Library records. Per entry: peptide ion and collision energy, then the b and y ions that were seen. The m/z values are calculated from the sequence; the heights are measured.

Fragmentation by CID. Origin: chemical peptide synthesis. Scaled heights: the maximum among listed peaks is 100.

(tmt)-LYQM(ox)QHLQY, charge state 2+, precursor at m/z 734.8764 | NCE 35
310.140  3 = y2
343.254  2 = b1
423.224  2 = y3
506.318  2 = b2
523.768  39 = b6^2+
560.283  4 = y4
580.310  37 = b7^2+
634.376  3 = b3
644.339  100 = b8^2+
781.412  4 = b4
835.377  1 = y6
909.470  11 = b5
1046.529  11 = b6
1126.499  2 = y8
1159.613  11 = b7

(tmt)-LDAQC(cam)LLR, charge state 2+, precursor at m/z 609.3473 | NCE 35
175.119  5 = y1
288.203  2 = y2
343.254  14 = b1
401.287  4 = y3
458.281  99 = b2
529.318  9 = b3
561.318  5 = y4
657.377  15 = b4
689.376  5 = y5
760.413  100 = y6
817.408  22 = b5
875.440  33 = y7
930.492  29 = b6
1043.576  28 = b7

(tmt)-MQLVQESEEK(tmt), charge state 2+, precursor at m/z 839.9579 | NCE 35
361.211  33 = b1
376.276  47 = y1
489.269  74 = b2
489.751  8 = y6^2+
505.318  47 = y2
595.827  1 = y8^2+
602.353  100 = b3
634.361  18 = y3
701.422  98 = b4
721.393  90 = y4
829.480  39 = b5
850.436  38 = y5
958.523  74 = b6
978.494  80 = y6
1045.555  16 = b7
1077.562  83 = y7
1174.598  40 = b8
1190.647  60 = y8
1303.640  50 = b9
1318.705  45 = y9

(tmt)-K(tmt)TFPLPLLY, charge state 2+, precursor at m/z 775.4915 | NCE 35
295.165  2 = y2
466.802  3 = b4^2+
505.302  9 = y4
523.344  37 = b5^2+
571.871  13 = b6^2+
587.428  2 = b1
628.413  100 = b7^2+
684.955  83 = b8^2+
688.476  2 = b2
715.439  3 = y6
835.544  10 = b3
1045.681  33 = b5
1255.818  2 = b7

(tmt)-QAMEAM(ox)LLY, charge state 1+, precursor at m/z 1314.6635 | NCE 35
429.266  5 = b2
560.306  8 = b3
689.349  24 = b4
760.386  27 = b5
907.422  29 = b6
957.442  2 = y8
1020.506  56 = b7
1133.590  100 = b8

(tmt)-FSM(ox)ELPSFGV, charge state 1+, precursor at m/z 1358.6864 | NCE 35
464.271  8 = b2
506.261  5 = y5
611.306  4 = b3
619.345  2 = y6
740.349  40 = b4
853.433  100 = b5
950.485  4 = b6
982.455  2 = y9
1037.517  11 = b7
1184.586  36 = b8
1241.607  15 = b9

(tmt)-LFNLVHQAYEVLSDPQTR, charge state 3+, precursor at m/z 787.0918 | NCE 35
343.254  4 = b1
477.292  11 = b6^2+
490.323  2 = b2
501.278  100 = y4
541.321  43 = b7^2+
576.840  59 = b8^2+
604.366  5 = b3
616.305  15 = y5
658.372  27 = b9^2+
703.337  35 = y6
717.450  13 = b4
722.893  82 = b10^2+
772.379  42 = y13^2+
816.518  53 = b5
828.969  22 = b12^2+
872.485  18 = b13^2+
915.489  19 = y8
929.999  67 = b14^2+
953.577  9 = b6
1009.010  3 = y17^2+
1044.532  14 = y9
1081.636  2 = b7
1093.078  1 = b17^2+
1152.673  1 = b8
1207.595  12 = y10
1278.632  12 = y11
1406.691  5 = y12

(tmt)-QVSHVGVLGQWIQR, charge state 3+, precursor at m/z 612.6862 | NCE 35
303.178  5 = y2
341.198  47 = b4^2+
358.229  3 = b1
390.732  22 = b5^2+
416.262  7 = y3
419.243  69 = b6^2+
450.756  2 = y7^2+
457.297  6 = b2
468.777  100 = b7^2+
525.319  60 = b8^2+
544.329  19 = b3
553.830  12 = b9^2+
578.335  9 = y10^2+
602.341  9 = y4
617.859  9 = b10^2+
646.865  2 = y11^2+
681.388  29 = b4
690.381  1 = y12^2+
710.899  13 = b11^2+
730.399  12 = y5
767.441  14 = b12^2+
780.457  4 = b5
787.421  76 = y6
831.470  18 = b13^2+
837.478  2 = b6
900.505  37 = y7
936.546  2 = b7
999.573  6 = y8
1056.595  33 = y9
1155.663  4 = y10